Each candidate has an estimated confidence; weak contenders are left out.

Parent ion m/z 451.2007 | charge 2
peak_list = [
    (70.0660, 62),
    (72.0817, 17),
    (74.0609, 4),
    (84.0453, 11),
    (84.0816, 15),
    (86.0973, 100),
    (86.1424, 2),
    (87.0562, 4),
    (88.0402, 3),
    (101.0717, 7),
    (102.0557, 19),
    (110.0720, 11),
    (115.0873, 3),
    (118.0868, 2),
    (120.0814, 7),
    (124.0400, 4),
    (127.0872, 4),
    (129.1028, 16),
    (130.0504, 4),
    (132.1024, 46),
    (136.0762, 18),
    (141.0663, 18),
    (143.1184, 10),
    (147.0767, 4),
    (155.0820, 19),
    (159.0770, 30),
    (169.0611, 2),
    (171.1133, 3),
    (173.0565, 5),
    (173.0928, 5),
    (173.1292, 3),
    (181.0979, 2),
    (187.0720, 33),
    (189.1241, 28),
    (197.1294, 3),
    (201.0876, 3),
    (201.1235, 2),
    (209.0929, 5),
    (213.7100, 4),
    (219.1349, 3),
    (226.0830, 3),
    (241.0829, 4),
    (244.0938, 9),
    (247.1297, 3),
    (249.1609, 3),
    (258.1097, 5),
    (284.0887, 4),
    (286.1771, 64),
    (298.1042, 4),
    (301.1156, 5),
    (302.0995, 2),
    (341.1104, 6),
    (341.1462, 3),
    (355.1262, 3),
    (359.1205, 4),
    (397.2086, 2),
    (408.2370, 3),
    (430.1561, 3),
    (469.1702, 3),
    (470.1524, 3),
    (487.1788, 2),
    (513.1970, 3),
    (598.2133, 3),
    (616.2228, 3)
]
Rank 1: GEGDQEPGL
P(correct): 98%
PTMs: none
Theoretical neutral mass: 900.3825 Da
Protein: DnaJ homolog subfamily A member 1 (DNAJA1, P31689)
Protein positions: 226-234
Species: Homo sapiens
Neutral mass: 900.387 Da
Stretches of unproven order: G1-E2
Peak identities: imm P = 70.0660; imm E-H2O = 84.0453; imm L/I = 86.0973; imm D = 88.0402; imm Q = 101.0717; imm E = 102.0557; int PG-CO = 127.0872; y1+ = 132.1024; int PG = 155.0820; a2+ = 159.0770; b2-H2O+ = 169.0611; y2-H2O+ = 171.1133; int GD = 173.0565; b2+ = 187.0720; y2+ = 189.1241; b3-H2O+ = 226.0830; b3+ = 244.0938; int QE = 258.1097; int EGD-H2O = 284.0887; y3+ = 286.1771; int GDQ = 301.1156; int EGD = 302.0995; b4-H2O+ = 341.1104; b4+ = 359.1205; y4-H2O+ = 397.2086; int EGDQ = 430.1561; b5-H2O+ = 469.1702; b5-NH3+ = 470.1524; b5+ = 487.1788; b6-H2O+ = 598.2133; b6+ = 616.2228

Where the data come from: This one is from Homo sapiens. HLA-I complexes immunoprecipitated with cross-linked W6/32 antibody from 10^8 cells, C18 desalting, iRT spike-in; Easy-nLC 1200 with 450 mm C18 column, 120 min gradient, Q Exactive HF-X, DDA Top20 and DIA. Conditions of this sample: strain: HAP1; material: cultured cells; extract: HLA class I immunopeptides (W6/32 immunoprecipitation). No protease digestion was performed before the peptides were measured. MS2 fragmentation method: HCD.